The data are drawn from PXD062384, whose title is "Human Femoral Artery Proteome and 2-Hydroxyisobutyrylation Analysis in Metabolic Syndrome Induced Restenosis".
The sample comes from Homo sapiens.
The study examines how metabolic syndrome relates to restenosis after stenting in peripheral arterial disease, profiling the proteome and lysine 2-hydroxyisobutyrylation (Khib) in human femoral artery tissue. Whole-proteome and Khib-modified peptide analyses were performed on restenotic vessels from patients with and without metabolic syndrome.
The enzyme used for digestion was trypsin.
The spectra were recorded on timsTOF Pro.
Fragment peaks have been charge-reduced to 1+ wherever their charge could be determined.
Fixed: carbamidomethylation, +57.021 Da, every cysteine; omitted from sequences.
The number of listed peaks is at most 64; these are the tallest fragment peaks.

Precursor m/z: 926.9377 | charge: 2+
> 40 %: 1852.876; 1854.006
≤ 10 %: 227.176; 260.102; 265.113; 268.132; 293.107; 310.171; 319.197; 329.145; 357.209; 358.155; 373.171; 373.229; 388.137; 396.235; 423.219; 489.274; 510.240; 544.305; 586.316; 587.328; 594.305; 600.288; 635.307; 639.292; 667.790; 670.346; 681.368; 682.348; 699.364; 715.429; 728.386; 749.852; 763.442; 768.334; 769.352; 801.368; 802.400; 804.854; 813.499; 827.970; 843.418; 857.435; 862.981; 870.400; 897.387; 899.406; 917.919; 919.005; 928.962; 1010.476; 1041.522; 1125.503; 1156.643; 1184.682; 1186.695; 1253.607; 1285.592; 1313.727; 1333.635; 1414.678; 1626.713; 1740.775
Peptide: ILEN[Deamidated]EKDLEEAEEYK, fair
Interpreted peaks:
ion	m/z
b2	227.176
y2	310.171
b5	600.288
y5	639.292
b6	728.386
y6	768.334
y13-H2O 2+	804.854
b7	843.418
y14 2+	870.400
y7	897.387
p-H2O 2+	917.919
y8	1010.476
y9	1125.503
y10	1253.607
b11	1285.592
b12	1414.678
y13	1626.713
p	1852.876